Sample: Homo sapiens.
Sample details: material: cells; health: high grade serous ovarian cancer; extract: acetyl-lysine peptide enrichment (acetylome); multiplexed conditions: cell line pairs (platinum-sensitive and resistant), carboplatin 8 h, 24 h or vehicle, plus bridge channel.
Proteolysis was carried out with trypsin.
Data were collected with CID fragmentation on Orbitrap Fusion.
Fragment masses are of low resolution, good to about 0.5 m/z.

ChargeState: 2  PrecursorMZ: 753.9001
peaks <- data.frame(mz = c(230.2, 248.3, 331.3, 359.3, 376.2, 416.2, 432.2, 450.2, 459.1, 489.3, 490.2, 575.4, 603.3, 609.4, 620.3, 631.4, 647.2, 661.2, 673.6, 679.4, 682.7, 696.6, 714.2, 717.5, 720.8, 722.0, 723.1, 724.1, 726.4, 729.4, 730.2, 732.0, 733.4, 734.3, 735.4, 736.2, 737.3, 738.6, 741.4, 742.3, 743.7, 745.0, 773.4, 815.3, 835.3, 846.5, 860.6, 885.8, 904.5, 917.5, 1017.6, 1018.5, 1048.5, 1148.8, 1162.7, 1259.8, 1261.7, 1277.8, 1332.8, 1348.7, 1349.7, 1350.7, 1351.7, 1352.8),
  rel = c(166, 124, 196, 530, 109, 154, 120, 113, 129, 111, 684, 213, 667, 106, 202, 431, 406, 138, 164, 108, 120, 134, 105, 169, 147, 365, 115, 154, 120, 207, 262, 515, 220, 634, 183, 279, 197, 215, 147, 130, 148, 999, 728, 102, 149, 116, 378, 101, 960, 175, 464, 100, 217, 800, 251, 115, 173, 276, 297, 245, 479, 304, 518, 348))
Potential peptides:
1. (tmt)-EMIK(ac)SGMNVAR	near certain, 99%
Elemental formula: C60[13C]4H112N17[15N]O19S2 | Theoretical neutral mass: 1505.7897 Da | Mass error: -2.7 ppm | Intensity explained: 55% | Backbone bonds with an ion: 10 of 10 | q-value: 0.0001 | Species: Homo sapiens | Observed mass: 1505.786 Da
Interpreted peaks: 331.3 a1; 359.3 b1; 459.1 y4; 490.2 b2; 575.4 a3; 603.3 b3; 631.4 b9^2; 647.2 y6; 717.5 y7-17; 734.3 y7; 735.4 y7 13C; 745.0 precursor-18^2; 773.4 b4; 860.6 b5; 904.5 y8; 917.5 b6; 1017.6 y9; 1018.5 y9 13C; 1048.5 b7; 1148.8 y10; 1162.7 b8; 1261.7 b9; 1332.8 b10